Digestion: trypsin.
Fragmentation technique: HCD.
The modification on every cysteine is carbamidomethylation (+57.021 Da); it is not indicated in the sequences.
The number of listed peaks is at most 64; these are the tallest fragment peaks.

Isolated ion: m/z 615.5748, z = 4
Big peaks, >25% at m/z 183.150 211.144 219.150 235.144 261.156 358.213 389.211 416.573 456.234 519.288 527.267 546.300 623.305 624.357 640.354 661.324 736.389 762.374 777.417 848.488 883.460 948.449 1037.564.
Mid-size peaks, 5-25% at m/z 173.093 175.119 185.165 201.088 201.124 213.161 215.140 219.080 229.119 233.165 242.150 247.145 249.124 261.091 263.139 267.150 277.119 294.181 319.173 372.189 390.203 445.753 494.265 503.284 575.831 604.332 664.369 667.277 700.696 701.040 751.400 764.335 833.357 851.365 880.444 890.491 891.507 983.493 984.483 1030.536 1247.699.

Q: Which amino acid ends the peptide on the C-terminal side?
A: Arginine [R].

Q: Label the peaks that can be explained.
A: 175.119 -> y(1); 319.173 -> y(3); 456.234 -> y(4); 527.267 -> y(5); 640.354 -> y(6); 777.417 -> y(7); 389.211 -> y(7)^2; 890.491 -> y(8); 445.753 -> y(8)^2; 1037.564 -> y(9); 519.288 -> y(9)^2; 575.831 -> y(10)^2; 1247.699 -> y(11); 624.357 -> y(11)^2; 416.573 -> y(11)^3; 700.696 -> y(19)^3; 263.139 -> b(2); 235.144 -> a(2); 183.150 -> internal PI-CO; 211.144 -> internal PI; 358.213 -> internal PIF

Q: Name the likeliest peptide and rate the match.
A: {"VYPPPNGWDSVPIFIHLAHGSR": "99%"}